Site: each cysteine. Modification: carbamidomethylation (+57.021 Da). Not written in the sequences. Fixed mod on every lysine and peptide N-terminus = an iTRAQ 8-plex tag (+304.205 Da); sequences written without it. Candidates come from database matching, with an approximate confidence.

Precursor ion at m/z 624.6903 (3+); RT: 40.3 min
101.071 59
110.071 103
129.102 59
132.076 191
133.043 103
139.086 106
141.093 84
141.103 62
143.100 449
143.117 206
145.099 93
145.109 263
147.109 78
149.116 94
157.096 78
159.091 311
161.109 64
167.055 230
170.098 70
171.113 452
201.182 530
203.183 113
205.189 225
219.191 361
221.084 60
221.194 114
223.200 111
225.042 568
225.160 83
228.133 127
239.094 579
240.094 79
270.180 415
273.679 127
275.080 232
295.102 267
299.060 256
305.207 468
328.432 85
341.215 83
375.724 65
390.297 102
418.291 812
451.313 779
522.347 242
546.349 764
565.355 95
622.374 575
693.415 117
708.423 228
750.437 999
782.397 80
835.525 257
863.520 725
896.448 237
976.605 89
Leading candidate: IQFGLINCGNK
Conf.: 0.99
Alternatives: nothing close
Calculated monoisotopic mass: 1871.0549 Da
Mass error: -3.1 ppm
Share of listed intensity explained: 45%
Neutral mass: 1871.049 Da
Assignments:
Imm-Q	101.071
Imm-C(cam)	133.043
whole tag	305.207
internal LIN	341.215
a1+	390.297
b1+	418.291
y1+	451.313
b2+	546.349
y2+	565.355
y3+	622.374
b3+	693.415
b4+	750.437
y4+	782.397
a5+	835.525
b5+	863.520
y5+	896.448
b6+	976.605

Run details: Protein digestion was performed with trypsin. Acquisition instrument: Q Exactive.